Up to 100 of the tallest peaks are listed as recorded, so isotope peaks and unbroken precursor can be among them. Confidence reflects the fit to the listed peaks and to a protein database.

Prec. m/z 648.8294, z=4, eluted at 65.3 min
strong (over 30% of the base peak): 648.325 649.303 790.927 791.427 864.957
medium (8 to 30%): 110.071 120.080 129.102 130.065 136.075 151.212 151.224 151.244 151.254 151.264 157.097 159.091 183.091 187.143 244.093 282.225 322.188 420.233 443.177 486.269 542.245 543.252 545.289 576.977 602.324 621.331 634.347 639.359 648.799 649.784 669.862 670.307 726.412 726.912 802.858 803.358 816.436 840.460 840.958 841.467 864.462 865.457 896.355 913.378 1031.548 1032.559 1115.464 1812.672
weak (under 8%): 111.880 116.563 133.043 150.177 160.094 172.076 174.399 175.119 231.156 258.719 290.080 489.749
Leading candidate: SPEEVQNEVELAHVYTKPFTFK - 90%
Error: -0.9 ppm
Share of listed intensity explained: 40%
Bonds covered: 10 of 21
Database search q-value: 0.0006
Order taken from the database: S1-E4, N7-E8, H13-V14, Y15-K17, P18-K22
Marked peaks: 639.359 y5+; 1031.548 y8+; 634.347 y10++; 669.862 y11++; 726.412 y12++; 790.927 y13++; 840.460 y14++; 443.177 b4+; 542.245 b5+; 670.307 b6+; 913.378 b8+; 129.102 y1-H2O+; 621.331 y5-H2O+; 896.355 b8-NH3+; 157.097 a2+; 322.188 internal LAH; 110.071 imm. H; 120.080 imm. F; 136.075 imm. Y; 543.252 b5+ isotope; 726.912 y12++ isotope; 791.427 y13++ isotope; 840.958 y14++ isotope; 1032.559 y8+ isotope

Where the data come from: The sample under study is from Lepeophtheirus salmonis. Proteolysis: trypsin. The measurements used Orbitrap Eclipse as the mass spectrometer and HCD for fragmentation.